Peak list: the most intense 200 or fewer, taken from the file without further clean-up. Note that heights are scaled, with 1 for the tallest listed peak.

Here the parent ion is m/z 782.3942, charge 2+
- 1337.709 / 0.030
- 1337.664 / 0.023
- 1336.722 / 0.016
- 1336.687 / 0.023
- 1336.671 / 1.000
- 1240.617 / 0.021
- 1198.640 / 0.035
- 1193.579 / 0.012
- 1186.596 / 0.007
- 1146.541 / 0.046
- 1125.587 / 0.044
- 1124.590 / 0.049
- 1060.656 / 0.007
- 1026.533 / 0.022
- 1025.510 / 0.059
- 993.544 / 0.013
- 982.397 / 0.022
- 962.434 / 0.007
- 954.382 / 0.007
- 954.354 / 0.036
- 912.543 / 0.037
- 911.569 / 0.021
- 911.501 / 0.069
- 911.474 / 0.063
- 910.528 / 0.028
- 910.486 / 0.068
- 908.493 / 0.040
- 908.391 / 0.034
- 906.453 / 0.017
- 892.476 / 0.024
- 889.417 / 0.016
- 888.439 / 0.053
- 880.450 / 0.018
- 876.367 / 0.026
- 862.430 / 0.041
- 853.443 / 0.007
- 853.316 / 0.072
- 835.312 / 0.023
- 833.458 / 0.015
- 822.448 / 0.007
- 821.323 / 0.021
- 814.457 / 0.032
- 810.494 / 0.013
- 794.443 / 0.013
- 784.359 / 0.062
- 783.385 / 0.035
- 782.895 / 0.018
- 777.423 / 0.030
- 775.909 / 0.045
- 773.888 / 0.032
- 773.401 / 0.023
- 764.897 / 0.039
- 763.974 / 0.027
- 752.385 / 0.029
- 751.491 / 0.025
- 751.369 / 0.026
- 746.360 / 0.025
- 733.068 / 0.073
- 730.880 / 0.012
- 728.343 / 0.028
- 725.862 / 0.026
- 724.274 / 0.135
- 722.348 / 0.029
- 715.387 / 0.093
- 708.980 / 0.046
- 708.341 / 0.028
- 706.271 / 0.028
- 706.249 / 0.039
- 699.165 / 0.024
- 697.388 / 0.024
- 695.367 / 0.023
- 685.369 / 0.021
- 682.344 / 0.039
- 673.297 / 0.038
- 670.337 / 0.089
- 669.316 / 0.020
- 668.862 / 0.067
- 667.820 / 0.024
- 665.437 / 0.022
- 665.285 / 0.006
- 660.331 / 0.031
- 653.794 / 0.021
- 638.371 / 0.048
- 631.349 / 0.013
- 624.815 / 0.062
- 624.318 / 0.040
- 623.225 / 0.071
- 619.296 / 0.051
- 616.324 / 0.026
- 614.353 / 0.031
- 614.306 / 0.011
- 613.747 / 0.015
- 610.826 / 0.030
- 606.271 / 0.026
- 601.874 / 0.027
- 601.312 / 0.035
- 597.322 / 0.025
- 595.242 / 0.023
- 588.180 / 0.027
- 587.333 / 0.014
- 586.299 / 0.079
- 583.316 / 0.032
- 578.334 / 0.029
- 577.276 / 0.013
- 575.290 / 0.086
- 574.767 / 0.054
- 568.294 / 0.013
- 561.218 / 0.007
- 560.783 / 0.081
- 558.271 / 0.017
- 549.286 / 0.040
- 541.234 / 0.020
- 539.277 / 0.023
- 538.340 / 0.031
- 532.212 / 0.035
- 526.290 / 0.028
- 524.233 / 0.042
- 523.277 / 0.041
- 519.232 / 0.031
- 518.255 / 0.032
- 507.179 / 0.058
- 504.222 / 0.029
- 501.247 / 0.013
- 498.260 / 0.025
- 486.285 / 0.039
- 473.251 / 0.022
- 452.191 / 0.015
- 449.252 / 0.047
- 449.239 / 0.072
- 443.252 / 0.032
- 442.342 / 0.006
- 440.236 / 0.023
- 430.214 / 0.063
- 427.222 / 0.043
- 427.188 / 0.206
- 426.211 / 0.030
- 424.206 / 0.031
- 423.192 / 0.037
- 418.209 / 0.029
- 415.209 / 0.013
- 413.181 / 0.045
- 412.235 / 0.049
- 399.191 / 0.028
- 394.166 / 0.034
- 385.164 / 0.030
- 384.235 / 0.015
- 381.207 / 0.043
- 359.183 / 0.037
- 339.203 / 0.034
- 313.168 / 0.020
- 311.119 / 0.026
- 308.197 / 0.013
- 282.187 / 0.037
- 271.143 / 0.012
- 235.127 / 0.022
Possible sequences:
1) INPDVDPQVHPYVA (confident)
Elemental formula: C71H106N18O22 | Cleavages seen: 9 of 13 | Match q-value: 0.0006 | Peptide ends: one end was not made by the enzyme
Fragment assignments:
m/z 423.192: b4-NH3
m/z 427.188: PDVD internal
m/z 449.239: y4
m/z 539.277: b5
m/z 549.286: b10-H2O²⁺
m/z 586.299: y5
m/z 660.331: y12-NH3²⁺
m/z 685.369: y6
m/z 725.862: y13²⁺
m/z 751.369: b7
m/z 773.401: p-H2O²⁺
m/z 773.888: p-NH3²⁺
m/z 910.486: y8
m/z 1025.510: y9
m/z 1124.590: y10
m/z 1125.587: y10 isotope
m/z 1336.671: y12
m/z 1337.664: y12 isotope

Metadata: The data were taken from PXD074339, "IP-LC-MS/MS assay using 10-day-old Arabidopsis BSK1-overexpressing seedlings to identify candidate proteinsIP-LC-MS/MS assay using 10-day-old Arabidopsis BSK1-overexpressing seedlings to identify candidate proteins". The analysed material came from Arabidopsis thaliana. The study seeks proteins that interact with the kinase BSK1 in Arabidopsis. Seedling proteins extracted in sucrose/Tris buffer, anti-GFP magnetic bead immunoprecipitation, DTT reduction, iodoacetamide alkylation, trypsin digestion; Easy-nLC 1200 coupled to timsTOF Pro LC-MS/MS. Recorded for this sample: material: seedlings; time: 10 days; extract: anti-GFP immunoprecipitation. Peptides were produced with trypsin as the protease. Instrument used: timsTOF Pro. Fragmentation used: CID.